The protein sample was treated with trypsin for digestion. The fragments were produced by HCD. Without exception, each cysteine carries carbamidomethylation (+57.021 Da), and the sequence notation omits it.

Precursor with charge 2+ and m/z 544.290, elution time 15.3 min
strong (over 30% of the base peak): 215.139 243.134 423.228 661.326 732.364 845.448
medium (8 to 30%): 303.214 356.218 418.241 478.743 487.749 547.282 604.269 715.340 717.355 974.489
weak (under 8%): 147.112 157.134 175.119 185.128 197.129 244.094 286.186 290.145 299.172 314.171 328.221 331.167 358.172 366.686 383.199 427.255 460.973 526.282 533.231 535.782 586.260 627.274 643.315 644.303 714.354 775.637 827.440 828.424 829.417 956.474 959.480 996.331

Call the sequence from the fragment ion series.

Precursor m/z 544.290 at 2+ works out to 1086.565 Da neutral mass.

The y ladder begins at 19.018 (water plus a proton) and is read from the C-terminus:
y1 147.112: +128.094 = K
y2 303.214: +156.102 = R
y3 418.241: +115.027 = D
y4 547.282: +129.041 = E
y5 661.326: +114.044 = N
y6 732.364: +71.038 = A
y7 845.448: +113.084 = L/I
y8 974.489: +129.041 = E
Spacing between the final y ion and MH+: 113.08 = L/I

b ladder, read from the N-terminal end, beginning with a proton (1.007):
b2 243.134: +242.127 = a mass that would fit E + L/I, or K + N
b3 356.218: +113.084 = L/I
b4 427.255: +71.037 = A

The peptide assignment is LEIANEDRK, for which the calculated mass is 1086.567 Da. Caveat: nothing in these steps tells L from I.

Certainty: 0.99
Marked peaks: 147.112 y1, 157.134 IA-CO internal, 185.128 IA internal, 215.139 a2, 243.134 b2, 244.094 NE internal, 286.186 y2-NH3, 299.172 IAN internal, 303.214 y2, 314.171 EIA internal, 328.221 a3, 331.167 y5²⁺, 356.218 b3, 358.172 y6-NH3²⁺, 366.686 y6²⁺, 418.241 y3, 423.228 y7²⁺, 427.255 b4, 478.743 y8-H2O²⁺, 487.749 y8²⁺, 535.782 prec-NH3²⁺, 547.282 y4, 643.315 y5-H2O, 644.303 y5-NH3, 661.326 y5, 714.354 y6-H2O, 715.340 y6-NH3, 732.364 y6, 827.440 y7-H2O, 828.424 y7-NH3, 845.448 y7, 956.474 y8-H2O, 974.489 y8